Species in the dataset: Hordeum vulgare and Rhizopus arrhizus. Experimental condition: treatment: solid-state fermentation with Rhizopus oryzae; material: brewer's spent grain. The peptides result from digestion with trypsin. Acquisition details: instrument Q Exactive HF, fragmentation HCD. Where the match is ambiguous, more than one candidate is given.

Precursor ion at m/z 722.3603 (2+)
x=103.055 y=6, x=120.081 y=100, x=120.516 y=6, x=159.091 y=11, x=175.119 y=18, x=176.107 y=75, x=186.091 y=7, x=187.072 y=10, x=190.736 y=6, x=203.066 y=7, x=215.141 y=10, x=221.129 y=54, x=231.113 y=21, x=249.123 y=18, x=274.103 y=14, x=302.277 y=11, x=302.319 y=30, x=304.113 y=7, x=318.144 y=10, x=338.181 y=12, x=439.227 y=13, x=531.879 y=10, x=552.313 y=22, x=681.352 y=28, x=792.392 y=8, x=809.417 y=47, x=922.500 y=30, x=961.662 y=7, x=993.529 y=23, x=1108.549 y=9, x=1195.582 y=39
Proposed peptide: FTSDALQELTYR
Confidence: confident, 99%
Molecular formula: C64H98N16O22
Precursor error: +1.3 ppm
Neutral mass: 1442.706 Da
Assignments: 120.08 = imm. F; 221.13 = a(2); 809.42 = y(6); 1195.58 = y(10); 922.50 = y(7); 681.35 = y(5); 993.53 = y(8); 552.31 = y(4); 231.11 = b(2)-H2O; 249.12 = b(2); 175.12 = y(1); 274.10 = internal SDA; 439.23 = y(3); 338.18 = y(2); 187.07 = internal DA; 318.14 = b(3)-H2O; 1108.55 = y(9); 792.39 = y(6)-NH3; 203.07 = internal SD; 304.11 = internal TSD